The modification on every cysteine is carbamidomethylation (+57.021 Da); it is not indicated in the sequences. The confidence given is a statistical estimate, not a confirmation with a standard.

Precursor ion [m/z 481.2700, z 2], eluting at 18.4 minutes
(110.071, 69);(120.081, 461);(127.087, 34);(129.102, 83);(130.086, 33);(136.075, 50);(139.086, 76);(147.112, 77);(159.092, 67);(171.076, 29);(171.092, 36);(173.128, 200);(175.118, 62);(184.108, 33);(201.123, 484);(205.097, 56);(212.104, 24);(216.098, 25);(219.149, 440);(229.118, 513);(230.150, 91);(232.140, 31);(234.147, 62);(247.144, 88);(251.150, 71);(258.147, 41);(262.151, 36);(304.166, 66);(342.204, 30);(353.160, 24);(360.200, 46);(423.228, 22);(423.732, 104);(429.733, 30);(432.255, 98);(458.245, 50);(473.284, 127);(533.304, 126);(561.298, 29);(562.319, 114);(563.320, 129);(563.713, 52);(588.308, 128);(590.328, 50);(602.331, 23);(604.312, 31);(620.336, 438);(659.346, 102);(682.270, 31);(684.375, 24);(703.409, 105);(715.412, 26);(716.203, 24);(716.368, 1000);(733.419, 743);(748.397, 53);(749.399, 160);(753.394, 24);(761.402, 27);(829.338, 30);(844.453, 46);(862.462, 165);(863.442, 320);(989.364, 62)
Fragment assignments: 175.118 is y1 +R | 262.151 is y2 +S | 432.255 is y4 +GL | 533.304 is y5 +T | 620.336 is y6 +S | 733.419 is y7 +L | 862.462 is y8 +E | 229.118 is b2 +VE | 342.204 is b3 +L | 258.147 is y5-18^2 | 602.331 is y6-18 | 715.412 is y7-18 | 844.453 is y8-18 | 201.123 is a2
Candidate peptides: {"VELSTGLSR": "99%"}
Theoretical neutral mass: 960.5240 Da
Precursor mass error: +1.5 ppm
Share of listed intensity explained: 36%
Probably mixed in: VFGADIQGR [z=2] - 232.140 is y2 | 247.144 is b2 | 304.166 is b3 | 360.200 is y3 | 473.284 is y4 | 588.308 is y5 | 659.346 is y6 | 716.368 is y7

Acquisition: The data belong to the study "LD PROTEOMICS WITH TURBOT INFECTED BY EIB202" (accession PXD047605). The sample was taken from Scophthalmus maximus. The protein sample was treated with trypsin for digestion. Setup: Q Exactive HF, HCD.